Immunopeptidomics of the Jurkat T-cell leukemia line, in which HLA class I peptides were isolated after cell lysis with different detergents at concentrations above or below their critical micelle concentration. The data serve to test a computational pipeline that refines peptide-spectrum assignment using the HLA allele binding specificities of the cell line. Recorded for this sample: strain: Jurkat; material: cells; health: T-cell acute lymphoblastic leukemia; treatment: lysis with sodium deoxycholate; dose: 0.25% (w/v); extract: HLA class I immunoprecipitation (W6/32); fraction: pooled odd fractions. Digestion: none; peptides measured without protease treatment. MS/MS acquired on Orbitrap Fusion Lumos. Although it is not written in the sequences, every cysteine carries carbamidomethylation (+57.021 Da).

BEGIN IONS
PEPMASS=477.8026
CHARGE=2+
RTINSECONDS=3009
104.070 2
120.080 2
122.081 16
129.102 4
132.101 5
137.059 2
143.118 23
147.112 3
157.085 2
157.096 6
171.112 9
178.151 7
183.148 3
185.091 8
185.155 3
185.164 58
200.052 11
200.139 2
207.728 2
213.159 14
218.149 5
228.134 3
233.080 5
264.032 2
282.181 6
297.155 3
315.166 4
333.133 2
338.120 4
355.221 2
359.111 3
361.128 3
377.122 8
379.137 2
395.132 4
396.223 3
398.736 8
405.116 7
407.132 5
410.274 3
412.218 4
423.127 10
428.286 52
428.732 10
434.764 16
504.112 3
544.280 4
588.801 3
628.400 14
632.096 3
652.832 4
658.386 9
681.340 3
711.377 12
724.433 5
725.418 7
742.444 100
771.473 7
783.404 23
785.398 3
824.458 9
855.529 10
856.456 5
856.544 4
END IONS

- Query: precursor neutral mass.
  By the relation M = (m/z − 1.00728) × 2, M is 953.591 Da.

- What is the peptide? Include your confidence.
  VINSIPLAK
Posterior probability: 99%

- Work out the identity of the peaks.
  129.102 is y1-H2O, 147.112 is y1, 185.164 is a2, 200.139 is y2-H2O, 213.159 is b2, 218.149 is y2, 228.134 is internal IN, 282.181 is internal PLA, 297.155 is internal INS-H2O, 315.166 is internal INS, 396.223 is b4-H2O, 410.274 is y4-H2O, 412.218 is internal NSIP, 428.286 is y4, 628.400 is y6, 724.433 is y7-H2O, 725.418 is y7-NH3, 742.444 is y7, 855.529 is y8

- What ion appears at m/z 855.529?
  The peak at m/z 855.529 belongs to y8, i.e. the last 8 residues (INSIPLAK), charge 1+.

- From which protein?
  Centrosomal protein of 57 kDa (CEP57, Q86XR8), residues 326 to 334.

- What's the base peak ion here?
  The ion y7 gives the peak at m/z 742.444; it corresponds to the last 7 residues (NSIPLAK), charge 1+.

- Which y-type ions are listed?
  y1, y2, y4, y6, y7 and y8.